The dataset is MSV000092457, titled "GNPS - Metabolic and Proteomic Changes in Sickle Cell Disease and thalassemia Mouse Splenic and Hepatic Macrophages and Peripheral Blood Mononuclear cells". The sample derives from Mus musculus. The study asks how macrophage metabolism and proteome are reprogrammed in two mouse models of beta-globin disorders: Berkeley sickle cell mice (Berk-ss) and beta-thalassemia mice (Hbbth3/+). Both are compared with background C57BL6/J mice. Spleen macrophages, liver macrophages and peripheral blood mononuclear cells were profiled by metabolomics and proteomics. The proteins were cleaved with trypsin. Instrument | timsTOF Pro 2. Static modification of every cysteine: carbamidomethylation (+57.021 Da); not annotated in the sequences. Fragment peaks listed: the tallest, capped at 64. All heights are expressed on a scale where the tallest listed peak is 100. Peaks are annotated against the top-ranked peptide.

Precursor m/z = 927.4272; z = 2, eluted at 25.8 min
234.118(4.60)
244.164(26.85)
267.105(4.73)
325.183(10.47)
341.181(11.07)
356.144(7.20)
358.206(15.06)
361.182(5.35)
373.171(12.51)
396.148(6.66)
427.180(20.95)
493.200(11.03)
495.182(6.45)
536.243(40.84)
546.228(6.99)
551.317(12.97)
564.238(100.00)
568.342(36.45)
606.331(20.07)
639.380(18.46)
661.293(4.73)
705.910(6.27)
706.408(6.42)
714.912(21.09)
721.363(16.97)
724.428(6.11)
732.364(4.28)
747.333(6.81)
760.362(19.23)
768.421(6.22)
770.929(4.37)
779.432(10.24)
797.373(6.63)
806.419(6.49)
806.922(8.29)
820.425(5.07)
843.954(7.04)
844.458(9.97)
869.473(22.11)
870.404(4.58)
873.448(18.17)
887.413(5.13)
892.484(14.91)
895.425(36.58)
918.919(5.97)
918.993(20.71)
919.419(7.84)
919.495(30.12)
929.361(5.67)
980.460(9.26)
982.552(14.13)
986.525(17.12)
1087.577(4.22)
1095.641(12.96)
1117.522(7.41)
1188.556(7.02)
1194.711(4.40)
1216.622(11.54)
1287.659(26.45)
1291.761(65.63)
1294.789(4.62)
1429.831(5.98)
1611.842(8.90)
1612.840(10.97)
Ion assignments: 895.425: precursor-CH4SO^2+, 606.331: y5, 721.363: y6, 980.460: y8, 919.419: precursor-NH3^2+ M+1, 1117.522: y9, 1188.556: y10, 747.333: y13^2+, 918.919: precursor-NH3^2+, 361.182: b3, 820.425: y7, 870.404: y15^2+
Sequence: NFVM[+15.9949]SAAHCVN[+0.9840]GLNFR
Est. probability: 90%
Mass error: +2.7 ppm
Intensity explained: 14%
Bonds covered: 8 of 15
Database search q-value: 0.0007
Neutral mass: 1852.840 Da
Order not shown by the fragments: F2-V3, M4-A6, G12-R16